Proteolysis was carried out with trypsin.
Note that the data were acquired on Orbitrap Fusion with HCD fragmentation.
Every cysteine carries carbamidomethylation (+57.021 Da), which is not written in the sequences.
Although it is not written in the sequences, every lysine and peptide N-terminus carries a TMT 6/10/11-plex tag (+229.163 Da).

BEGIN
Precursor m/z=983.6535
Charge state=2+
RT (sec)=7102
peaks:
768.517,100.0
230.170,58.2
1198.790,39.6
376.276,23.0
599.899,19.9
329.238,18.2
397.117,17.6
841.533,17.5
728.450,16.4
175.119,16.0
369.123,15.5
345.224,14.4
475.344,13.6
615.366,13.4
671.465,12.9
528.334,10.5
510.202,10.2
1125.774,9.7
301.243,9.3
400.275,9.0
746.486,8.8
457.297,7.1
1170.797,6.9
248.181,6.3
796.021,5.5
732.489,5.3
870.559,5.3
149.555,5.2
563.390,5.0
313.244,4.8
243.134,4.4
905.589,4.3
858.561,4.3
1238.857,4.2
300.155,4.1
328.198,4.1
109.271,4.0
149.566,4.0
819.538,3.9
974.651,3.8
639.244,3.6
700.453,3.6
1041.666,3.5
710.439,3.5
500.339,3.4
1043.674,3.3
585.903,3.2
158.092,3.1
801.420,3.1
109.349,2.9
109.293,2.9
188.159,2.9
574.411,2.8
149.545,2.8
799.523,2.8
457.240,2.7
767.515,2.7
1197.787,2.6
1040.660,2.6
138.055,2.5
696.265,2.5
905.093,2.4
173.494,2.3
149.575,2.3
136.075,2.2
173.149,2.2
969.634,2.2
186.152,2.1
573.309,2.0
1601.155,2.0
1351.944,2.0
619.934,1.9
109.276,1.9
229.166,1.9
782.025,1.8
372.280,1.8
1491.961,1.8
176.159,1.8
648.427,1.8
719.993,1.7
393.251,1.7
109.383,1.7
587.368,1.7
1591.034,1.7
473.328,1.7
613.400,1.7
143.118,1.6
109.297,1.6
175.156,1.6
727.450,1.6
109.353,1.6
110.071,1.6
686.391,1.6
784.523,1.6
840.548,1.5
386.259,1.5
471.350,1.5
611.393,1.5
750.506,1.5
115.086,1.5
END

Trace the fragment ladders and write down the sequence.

Since the precursor at m/z 983.6535 has charge 2+, its neutral mass is 1965.292 Da.

y-ion ladder, read starting at the C-terminus, from H2O plus a proton (19.018):
y1 376.276: +357.258 = K(+229.16)
y2 475.344: +99.068 = V
y3 574.411: +99.067 = V
y4 671.465: +97.054 = P
y5 768.517: +97.052 = P
y6 1125.774: +357.257 = K(+229.16)
y7 1238.857: +113.083 = L/I
y8 1351.944: +113.087 = L/I
From the end of the y ladder to the whole peptide (MH+): 614.36 = a gap that this step does not resolve

In the b series, reading runs from the N-terminus and begins at a proton (1.007):
b1 329.238: +328.231 = V with the terminal +229.16
b2 400.275: +71.037 = A
b3 457.297: +57.022 = G
b4 528.334: +71.037 = A
b5 615.366: +87.032 = S
b6 728.450: +113.084 = L/I
b7 841.533: +113.083 = L/I
b8 1198.790: +357.257 = K(+229.16)
b? 1491.961: +293.171 = a gap consistent with H + R
b? 1591.034: +99.073 = V
From the final b ion to the full peptide (MH+, water subtracted): 357.26 = K(+229.16)

Assigned peptide VAGASLLKPPVVK, theoretical mass 1965.296 Da. The masses do not tell L from I, so that choice is not read from the ladders.

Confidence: 99%
Peak labels: 376.276 y1; 475.344 y2; 574.411 y3; 671.465 y4; 768.517 y5; 1125.774 y6; 563.390 y6++; 1238.857 y7; 619.934 y7++; 1351.944 y8; 719.993 y9++; 819.538 y12++; 329.238 b1; 400.275 b2; 457.297 b3; 528.334 b4; 615.366 b5; 728.450 b6; 841.533 b7; 1198.790 b8; 599.899 b8++; 648.427 b9++; 1491.961 b11; 746.486 b11++; 1591.034 b12; 796.021 b12++; 710.439 b6-H2O; 301.243 a1; 372.280 a2; 500.339 a4; 587.368 a5; 700.453 a6; 1170.797 a8; 974.651 precursor-H2O++; 393.251 int PPVV; 471.350 int LK; 230.170 cleaved tag